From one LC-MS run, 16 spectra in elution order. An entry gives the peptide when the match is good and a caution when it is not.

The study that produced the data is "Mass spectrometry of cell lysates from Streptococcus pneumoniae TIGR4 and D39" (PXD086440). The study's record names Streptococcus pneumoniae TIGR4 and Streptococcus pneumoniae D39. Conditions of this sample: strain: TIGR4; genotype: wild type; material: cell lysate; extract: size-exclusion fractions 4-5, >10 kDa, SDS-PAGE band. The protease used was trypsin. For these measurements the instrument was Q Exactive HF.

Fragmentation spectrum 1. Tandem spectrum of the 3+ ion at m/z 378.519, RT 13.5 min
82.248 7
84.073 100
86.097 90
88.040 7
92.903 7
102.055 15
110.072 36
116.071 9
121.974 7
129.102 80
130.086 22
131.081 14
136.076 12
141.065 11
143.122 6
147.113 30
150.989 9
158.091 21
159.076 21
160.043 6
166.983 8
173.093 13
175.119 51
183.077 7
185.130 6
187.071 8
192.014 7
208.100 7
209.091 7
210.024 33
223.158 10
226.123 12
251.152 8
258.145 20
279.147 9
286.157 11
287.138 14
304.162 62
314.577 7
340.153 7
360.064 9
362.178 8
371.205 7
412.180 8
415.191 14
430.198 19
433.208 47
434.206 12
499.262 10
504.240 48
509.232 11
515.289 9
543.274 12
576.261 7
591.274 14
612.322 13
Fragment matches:
ion	m/z
y1 +R	175.12
y2 +E	304.16
y3 +E	433.21
y4 +A	504.24
y5 +S	591.27
b2 +GE	187.07
b4 +KD	430.20
b5 +L	543.27
y1-17	158.09
y2-17	287.14
y3-18	415.19
y3-18^2	208.10
b4-18	412.18
a2	159.08
int EK	258.15
imm(L/I)	86.10
imm(D)	88.04
imm(E)	102.06
Rank 1: GEKDLSAEER
Estimated confidence: 99%
Not ruled out: none found

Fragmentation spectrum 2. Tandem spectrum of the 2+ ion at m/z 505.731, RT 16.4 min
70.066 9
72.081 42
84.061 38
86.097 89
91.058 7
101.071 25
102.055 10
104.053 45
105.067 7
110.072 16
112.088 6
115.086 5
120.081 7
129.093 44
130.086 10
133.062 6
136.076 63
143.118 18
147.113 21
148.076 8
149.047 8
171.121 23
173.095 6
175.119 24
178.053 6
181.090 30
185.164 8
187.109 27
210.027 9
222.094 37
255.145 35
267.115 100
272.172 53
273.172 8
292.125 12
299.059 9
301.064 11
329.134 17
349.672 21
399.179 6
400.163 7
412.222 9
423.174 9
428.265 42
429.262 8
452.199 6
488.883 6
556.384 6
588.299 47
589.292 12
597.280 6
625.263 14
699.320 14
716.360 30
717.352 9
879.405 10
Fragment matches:
ion	m/z
y1 +R	175.12
y2 +P	272.17
y4 +GV	428.27
y5 +C(cam)	588.30
y6 +Q	716.36
y7 +Y	879.41
b3 +MYQ	423.17
y2-17	255.15
y6-17	699.32
a2	267.12
imm(P)	70.07
imm(V)	72.08
imm(Q)	101.07
imm(M)	104.05
imm(R-17)	112.09
imm(Y)	136.08
Rank 1: MYQC(cam)GVPR
Estimated confidence: 99%
Not ruled out: none found

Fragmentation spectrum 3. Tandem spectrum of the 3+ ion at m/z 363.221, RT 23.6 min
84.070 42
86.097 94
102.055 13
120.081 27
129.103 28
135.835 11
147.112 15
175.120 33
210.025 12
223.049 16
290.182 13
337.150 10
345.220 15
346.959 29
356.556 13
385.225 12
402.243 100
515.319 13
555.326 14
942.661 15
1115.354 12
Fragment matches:
ion	m/z
y1 +R	175.12
y3 +GL	345.22
y4 +G	402.24
y4-17	385.23
imm(L/I)	86.10
imm(E)	102.06
Rank 1: KTITEIGGLR
Estimated confidence: 90%
Not ruled out: none found

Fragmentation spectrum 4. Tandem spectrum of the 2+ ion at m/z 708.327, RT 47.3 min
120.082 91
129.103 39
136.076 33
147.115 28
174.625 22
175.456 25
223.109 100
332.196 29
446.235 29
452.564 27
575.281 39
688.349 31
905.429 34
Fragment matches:
ion	m/z
y1 +K	147.12
y4 +GGA	332.20
y5 +N	446.24
y6 +E	575.28
y7 +L	688.35
y1-18	129.10
a2	223.11
imm(F)	120.08
imm(Y)	136.08
Rank 1: SYFNSELENGGAK
Estimated confidence: 90%
Not ruled out: none found

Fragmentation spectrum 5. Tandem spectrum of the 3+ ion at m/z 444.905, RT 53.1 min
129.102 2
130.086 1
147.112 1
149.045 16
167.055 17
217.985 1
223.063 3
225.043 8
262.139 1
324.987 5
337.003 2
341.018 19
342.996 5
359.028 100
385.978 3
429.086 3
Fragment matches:
ion	m/z
y1 +K	147.11
y2 +D	262.14
y1-18	129.10
y1-17	130.09
Rank 1: TGNTELDKVLDK
Estimated confidence: 60%
Not ruled out: anything else (40%)

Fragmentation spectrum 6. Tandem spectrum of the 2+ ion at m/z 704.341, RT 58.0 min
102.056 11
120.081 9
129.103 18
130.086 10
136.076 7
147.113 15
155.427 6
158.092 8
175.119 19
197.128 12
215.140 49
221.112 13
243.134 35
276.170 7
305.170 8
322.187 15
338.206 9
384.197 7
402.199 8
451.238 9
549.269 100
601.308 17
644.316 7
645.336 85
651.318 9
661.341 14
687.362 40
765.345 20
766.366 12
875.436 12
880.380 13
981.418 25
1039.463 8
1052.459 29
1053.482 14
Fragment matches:
ion	m/z
y1 +R	175.12
y2 +F	322.19
y3 +E	451.24
y5 +AE	651.32
y6 +N	765.35
y7 +D	880.38
y8 +T	981.42
y9 +A	1052.46
b2 +EL	243.13
y1-17	158.09
b3-18	338.21
a1	102.06
a2	215.14
imm(F)	120.08
Rank 1: ELLATDNAEEFR
Estimated confidence: 99%
Not ruled out: none found

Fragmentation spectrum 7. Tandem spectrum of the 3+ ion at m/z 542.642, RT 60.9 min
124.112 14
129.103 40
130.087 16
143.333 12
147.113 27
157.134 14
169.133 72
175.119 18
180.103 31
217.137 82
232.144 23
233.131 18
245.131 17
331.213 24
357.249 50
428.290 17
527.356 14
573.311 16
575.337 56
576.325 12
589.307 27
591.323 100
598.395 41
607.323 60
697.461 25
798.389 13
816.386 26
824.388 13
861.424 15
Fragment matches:
ion	m/z
y1 +K	147.11
y3 +PI	357.25
y4 +A	428.29
y5 +V	527.36
y6 +A	598.40
y7 +V	697.46
b7	816.39
y1-18	129.10
y1-17	130.09
Rank 1: LKDDTDQIVAVAPIK
Estimated confidence: 99%
Not ruled out: none found

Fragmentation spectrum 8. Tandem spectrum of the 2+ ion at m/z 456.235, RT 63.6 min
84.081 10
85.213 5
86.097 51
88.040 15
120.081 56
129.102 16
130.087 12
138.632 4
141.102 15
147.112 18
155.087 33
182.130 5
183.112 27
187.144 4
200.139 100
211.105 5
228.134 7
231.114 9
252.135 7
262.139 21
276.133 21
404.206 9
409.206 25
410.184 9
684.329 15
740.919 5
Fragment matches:
ion	m/z
y1 +K	147.11
y2 +D	262.14
y3 +F	409.21
y6 +GAF	684.33
b2 +NI	228.13
y1-18	129.10
y1-17	130.09
b2-17	211.11
a2	200.14
int GAF	276.13
imm(K-17)	84.08
imm(L/I)	86.10
imm(D)	88.04
imm(F)	120.08
Rank 1: NIGAFFDK
Estimated confidence: 95%
Not ruled out: none found

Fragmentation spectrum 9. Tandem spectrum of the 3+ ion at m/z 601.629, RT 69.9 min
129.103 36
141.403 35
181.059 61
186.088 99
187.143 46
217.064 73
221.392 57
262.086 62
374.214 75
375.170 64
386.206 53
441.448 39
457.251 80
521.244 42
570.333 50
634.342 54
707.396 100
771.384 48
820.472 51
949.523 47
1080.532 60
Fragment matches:
ion	m/z
y5	521.24
y6 +L	634.34
y7 +H	771.38
y7^2	386.21
b2 +M(ox)N	262.09
b3 +I	375.17
y5-64	457.25
y6-64	570.33
y7-64	707.40
y9-64	949.52
Rank 1: M(ox)NIGQVMELHLGM(ox)AAR
Estimated confidence: 90%
Not ruled out: none found

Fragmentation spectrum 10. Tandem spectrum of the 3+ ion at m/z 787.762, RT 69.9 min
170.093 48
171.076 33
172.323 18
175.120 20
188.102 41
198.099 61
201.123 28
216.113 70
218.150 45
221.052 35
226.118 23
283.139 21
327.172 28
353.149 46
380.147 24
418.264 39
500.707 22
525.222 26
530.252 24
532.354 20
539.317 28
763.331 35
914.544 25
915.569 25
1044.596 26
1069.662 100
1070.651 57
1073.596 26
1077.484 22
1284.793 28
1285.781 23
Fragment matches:
ion	m/z
y2 +AK	218.15
y4 +TV	418.26
y10	1069.66
y12 +SK	1284.79
y21^2	1073.60
b11	1077.48
y2-17	201.12
b4-17	353.15
a2	188.10
int PGA	226.12
int PGAG	283.14
int TYD	380.15
int PTQIV	539.32
Rank 1: QSPGAGTTYDVSKPTQIVLTVAK
Estimated confidence: 60%
Not ruled out: anything else (40%)

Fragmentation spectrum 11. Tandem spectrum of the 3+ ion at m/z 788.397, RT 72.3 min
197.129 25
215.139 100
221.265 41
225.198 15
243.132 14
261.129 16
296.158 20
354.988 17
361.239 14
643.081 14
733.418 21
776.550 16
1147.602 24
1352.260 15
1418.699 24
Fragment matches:
ion	m/z
y3 +TIK	361.24
y7	733.42
y13	1418.70
b2 +EI	243.13
b3-18	296.16
a2	215.14
Rank 1: EIASSTDLQSALYNHSIGDTIK
Estimated confidence: 60%
Not ruled out: anything else (40%)

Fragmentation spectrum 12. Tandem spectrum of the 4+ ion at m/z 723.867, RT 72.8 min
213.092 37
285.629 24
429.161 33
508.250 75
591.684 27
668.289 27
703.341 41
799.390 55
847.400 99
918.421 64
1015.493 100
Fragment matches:
ion	m/z
y6	703.34
y8 +GS	847.40
y10 +PA	1015.49
y10^2	508.25
int PDTD	429.16
Rank 1: FAPDTDKELYKEDIIVPAGSTSWGPR
Estimated confidence: 60%
Not ruled out: anything else (40%)

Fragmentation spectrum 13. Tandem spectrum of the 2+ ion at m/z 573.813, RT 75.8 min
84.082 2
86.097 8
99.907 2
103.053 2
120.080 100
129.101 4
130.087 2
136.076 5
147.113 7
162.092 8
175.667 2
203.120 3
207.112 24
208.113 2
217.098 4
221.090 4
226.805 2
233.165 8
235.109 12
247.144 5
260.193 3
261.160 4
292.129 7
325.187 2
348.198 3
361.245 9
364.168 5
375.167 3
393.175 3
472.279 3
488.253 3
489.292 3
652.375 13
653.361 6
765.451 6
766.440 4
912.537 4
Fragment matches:
ion	m/z
y1 +K	147.11
y2 +L	260.19
y3 +T	361.25
y5 +YQ	652.38
y6 +L	765.45
b2 +FS	235.11
y1-18	129.10
y1-17	130.09
y4-17	472.28
b2-18	217.10
b3-18	364.17
a2	207.11
int FL-28	233.17
int FL	261.16
int YQ	292.13
int YQT-18	375.17
int YQT	393.18
imm(K-17)	84.08
imm(L/I)	86.10
imm(F)	120.08
imm(Y)	136.08
a2+i	208.11
Rank 1: FSFLYQTLK
Estimated confidence: 99%
Not ruled out: none found

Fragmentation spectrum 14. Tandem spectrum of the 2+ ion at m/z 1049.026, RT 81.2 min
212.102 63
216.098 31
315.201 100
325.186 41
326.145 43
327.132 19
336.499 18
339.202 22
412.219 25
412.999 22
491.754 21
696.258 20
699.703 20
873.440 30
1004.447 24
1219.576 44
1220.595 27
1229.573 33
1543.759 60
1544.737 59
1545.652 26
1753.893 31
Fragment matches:
ion	m/z
y3 +PAK	315.20
y8	873.44
y11 +SQM	1219.58
y14 +PNI	1543.76
y16 +PL	1753.89
b2 +NT	216.10
y4-18	412.22
b3-18	326.15
b3-17	327.13
int PN	212.10
int LPN	325.19
int QPL	339.20
Rank 1: NTQPLPNISQMSAVWDPAK
Estimated confidence: 90%
Not ruled out: none found

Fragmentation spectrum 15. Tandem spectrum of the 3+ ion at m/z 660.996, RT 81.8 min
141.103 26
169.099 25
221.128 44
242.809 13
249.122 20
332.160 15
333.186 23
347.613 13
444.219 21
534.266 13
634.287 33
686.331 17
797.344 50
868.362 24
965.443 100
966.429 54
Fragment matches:
ion	m/z
y2 +WK	333.19
y5 +GDE	634.29
y6 +Y	797.34
y8 +PA	965.44
b2 +TF	249.12
b5 +GDL	534.27
y3-18	444.22
a2	221.13
int PA-28	141.10
int PA	169.10
int PAY	332.16
Rank 1: TFGDLVAAQLPAYGDEWK
Estimated confidence: 90%
Not ruled out: none found

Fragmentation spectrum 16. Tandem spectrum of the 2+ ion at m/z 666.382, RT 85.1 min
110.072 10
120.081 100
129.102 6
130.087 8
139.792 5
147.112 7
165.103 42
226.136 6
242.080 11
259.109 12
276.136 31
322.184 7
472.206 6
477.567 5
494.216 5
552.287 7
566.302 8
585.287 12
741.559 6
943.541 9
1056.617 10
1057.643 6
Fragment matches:
ion	m/z
y1 +K	147.11
y8	943.54
y9 +L	1056.62
b2 +FQ	276.14
y1-18	129.10
y1-17	130.09
b2-17	259.11
int DELN	472.21
imm(F)	120.08
Rank 1: FQLDELNLLVK
Estimated confidence: 90%
Not ruled out: none found